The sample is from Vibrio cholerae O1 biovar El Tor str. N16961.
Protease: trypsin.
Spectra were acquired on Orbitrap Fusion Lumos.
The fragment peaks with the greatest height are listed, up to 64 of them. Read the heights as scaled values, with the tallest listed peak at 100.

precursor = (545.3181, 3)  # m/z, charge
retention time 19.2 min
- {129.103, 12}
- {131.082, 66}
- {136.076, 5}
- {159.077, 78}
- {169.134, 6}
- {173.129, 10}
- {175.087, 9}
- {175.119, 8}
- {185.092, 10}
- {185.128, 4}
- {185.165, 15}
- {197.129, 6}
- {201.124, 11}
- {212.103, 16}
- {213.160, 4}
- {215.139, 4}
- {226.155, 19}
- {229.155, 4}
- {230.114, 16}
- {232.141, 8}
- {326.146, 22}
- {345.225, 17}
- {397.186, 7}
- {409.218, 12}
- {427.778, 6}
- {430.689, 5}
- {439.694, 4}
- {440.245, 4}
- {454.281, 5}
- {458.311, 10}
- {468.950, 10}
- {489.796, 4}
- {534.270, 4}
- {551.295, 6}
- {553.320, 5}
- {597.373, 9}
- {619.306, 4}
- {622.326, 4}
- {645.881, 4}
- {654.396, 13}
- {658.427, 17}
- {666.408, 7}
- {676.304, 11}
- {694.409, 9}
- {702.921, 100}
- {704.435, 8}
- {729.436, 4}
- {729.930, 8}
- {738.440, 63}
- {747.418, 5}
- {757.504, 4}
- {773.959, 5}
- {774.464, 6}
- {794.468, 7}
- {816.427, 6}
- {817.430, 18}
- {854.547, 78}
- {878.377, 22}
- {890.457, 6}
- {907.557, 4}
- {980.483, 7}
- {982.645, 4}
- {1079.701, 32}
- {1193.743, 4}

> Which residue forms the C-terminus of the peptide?
Residue: arginine (R).

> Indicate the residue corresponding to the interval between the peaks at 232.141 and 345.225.
The residue mass of leucine or isoleucine (L/I) is 113.084, which matches the gap of 113.084.

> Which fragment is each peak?
ion	m/z
a2	131.082
b2	159.077
internal PV-CO	169.134
internal IS-CO	173.129
y1	175.119
internal VI-CO	185.165
internal PV	197.129
internal IS	201.124
b3-H2O	212.103
internal VI	213.160
internal PK	226.155
b3	230.114
y2	232.141
internal PNN	326.146
y3	345.225
internal APNN	397.186
y8++	427.778
y4	458.311
y13+++	468.950
internal PNNPK	551.295
y11++	597.373
y12-NH3++	645.881
y12++	654.396
y6	658.427
y13-NH3++	694.409
y13++	702.921
y14-H2O++	729.436
y14-NH3++	729.930
y14++	738.440
y15++	773.959
y15++ M+1	774.464
y8	854.547
y9	982.645
y10	1079.701
y11	1193.743

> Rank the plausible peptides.
SAAPNNPKPVISIIGR
Assignment confidence: 99%